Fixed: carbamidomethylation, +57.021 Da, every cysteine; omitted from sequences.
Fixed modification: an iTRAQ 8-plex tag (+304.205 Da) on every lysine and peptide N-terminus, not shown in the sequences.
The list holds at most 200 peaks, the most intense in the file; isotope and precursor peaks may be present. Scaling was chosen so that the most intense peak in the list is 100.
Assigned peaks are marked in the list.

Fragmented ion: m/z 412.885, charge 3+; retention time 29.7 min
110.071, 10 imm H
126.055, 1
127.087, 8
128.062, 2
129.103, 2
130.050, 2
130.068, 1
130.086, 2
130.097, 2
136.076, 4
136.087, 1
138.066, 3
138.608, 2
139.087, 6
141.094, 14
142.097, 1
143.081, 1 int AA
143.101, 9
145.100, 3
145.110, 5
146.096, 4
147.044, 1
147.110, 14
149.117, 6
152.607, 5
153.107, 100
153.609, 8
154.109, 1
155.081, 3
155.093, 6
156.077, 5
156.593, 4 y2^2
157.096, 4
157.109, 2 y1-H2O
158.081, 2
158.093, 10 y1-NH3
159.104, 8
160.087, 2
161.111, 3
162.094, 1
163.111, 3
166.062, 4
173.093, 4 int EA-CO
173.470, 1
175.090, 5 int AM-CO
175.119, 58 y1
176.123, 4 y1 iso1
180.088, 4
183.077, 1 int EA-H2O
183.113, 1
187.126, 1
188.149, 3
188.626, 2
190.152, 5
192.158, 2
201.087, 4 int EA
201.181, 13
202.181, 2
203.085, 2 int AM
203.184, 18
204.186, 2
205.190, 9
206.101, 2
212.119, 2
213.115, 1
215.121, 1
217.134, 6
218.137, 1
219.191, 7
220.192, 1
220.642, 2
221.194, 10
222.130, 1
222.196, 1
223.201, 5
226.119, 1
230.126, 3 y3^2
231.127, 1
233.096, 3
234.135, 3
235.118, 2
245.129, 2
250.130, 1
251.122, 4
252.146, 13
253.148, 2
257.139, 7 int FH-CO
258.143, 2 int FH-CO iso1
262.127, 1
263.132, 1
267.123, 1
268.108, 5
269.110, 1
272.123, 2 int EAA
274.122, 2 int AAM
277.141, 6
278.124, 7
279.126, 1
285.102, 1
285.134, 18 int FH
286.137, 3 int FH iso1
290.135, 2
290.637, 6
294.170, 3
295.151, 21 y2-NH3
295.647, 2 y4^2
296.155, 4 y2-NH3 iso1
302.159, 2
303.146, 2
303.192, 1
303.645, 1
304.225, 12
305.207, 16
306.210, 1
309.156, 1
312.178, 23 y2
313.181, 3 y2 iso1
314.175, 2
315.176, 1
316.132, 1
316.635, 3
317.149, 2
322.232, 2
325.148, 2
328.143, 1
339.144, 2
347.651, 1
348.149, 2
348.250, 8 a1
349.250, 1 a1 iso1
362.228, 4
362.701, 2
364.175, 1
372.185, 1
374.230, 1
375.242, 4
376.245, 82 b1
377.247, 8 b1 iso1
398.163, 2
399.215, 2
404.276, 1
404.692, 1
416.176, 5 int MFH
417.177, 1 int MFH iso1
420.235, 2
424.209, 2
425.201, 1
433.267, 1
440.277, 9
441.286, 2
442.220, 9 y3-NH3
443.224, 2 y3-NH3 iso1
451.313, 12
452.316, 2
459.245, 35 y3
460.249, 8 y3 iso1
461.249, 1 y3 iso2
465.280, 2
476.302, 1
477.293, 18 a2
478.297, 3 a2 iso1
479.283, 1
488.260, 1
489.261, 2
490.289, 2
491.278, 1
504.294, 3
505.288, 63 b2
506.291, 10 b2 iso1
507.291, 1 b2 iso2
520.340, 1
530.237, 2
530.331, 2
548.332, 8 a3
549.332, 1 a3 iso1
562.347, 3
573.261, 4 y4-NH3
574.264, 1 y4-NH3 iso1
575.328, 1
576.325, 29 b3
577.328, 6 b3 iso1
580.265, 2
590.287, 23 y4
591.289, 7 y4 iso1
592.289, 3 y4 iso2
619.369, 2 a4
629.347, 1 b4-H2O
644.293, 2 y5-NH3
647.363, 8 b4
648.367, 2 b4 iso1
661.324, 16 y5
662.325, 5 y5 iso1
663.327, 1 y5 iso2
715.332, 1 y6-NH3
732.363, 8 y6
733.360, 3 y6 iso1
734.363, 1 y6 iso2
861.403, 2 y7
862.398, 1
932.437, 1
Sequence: AEAAMFHR
Conf.: 99%
PTMs: only the fixed ones
Formula: C47[13C]7H85N16[15N]O14S
Calculated monoisotopic mass: 1235.6388 Da
Bonds covered: 7 of 7
Species: Sus scrofa
Peptide ends: one end was not made by the enzyme
Order not shown by the fragments: none

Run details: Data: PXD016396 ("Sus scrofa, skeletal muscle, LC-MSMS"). This sample is of Sus scrofa domesticus origin. Conditions of this sample: run type: fraction series; strain: Duroc x Landrace x Large White crossbred; material: longissimus dorsi skeletal muscle; multiplexed diets: control (1.31% lysine), lysine deficiency (0.83% lysine), lysine rescue, pooled reference; fraction: 14. Cleavage enzyme: trypsin. The instrument was Orbitrap Fusion, and the fragmentation method was HCD.